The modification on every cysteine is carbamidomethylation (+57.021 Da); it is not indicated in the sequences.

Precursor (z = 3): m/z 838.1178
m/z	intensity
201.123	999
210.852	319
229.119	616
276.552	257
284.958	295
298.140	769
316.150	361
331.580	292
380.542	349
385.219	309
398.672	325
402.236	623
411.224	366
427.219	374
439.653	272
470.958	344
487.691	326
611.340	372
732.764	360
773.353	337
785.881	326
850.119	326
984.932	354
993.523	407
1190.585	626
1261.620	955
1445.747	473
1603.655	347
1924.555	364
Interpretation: DLSLVPSELIALASEQNSLFHTK (0.90)
Formula: C112H182N28O37
Matched intensity: 50%
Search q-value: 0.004
Protein match: Telomere length regulation protein ELG1 (ELG1, Q12050)
Identified fragments:
201.123,a2+
229.119,b2+
298.140,b3-H2O+
316.150,b3+
385.219,y3+
411.224,b4-H2O+
427.219,int. PSEL
611.340,int. PSELIA
1190.585,y10+
1261.620,y11+
1445.747,y13+

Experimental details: Sample source (organism): Saccharomyces cerevisiae. Sample conditions: material: affinity pull-down eluate. Digestion was done with trypsin. Acquisition was done on Orbitrap Fusion Lumos. Processing: isotope clusters collapsed and converted to charge 1; other peaks left as measured.